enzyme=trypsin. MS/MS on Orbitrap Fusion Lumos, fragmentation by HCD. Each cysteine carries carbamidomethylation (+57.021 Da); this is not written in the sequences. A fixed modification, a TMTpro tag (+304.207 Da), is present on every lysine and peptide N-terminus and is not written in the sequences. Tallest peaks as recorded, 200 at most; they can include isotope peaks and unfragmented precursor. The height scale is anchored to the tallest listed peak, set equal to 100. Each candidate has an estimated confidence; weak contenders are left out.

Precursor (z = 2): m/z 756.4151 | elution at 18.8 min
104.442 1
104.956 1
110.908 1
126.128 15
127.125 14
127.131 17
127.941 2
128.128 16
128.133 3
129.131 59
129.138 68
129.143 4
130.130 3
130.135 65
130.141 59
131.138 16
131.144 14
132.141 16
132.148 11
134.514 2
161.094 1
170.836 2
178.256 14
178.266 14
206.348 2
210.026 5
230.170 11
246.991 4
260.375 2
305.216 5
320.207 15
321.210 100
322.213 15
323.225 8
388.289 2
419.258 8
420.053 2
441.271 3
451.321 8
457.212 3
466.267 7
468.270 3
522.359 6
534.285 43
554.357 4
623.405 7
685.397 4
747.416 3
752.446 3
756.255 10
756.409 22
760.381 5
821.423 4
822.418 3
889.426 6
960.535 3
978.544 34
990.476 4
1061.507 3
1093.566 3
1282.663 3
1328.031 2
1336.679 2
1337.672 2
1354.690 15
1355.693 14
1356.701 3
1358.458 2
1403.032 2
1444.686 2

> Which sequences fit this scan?
NDPEETAK
Estimated confidence: 99%

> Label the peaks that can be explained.
129.138 reporter
130.135 reporter
129.131 reporter
130.141 reporter
534.285 b(2)
978.544 y(6)
756.409 parent²⁺
127.131 reporter
128.128 reporter
132.141 reporter
131.138 reporter
126.128 reporter
131.144 reporter
127.125 reporter
132.148 reporter
451.321 y(1)
419.258 b(1)
623.405 y(3)
889.426 b(5)
522.359 y(2)
760.381 b(4)
305.216 intact tag
990.476 b(6)
129.143 reporter
1093.566 y(7)
752.446 y(4)
960.535 y(6)-H2O
128.133 reporter
1061.507 b(7)
130.130 reporter
747.416 parent-H2O²⁺

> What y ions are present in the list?
y1, y2, y3, y4, y6 and y7.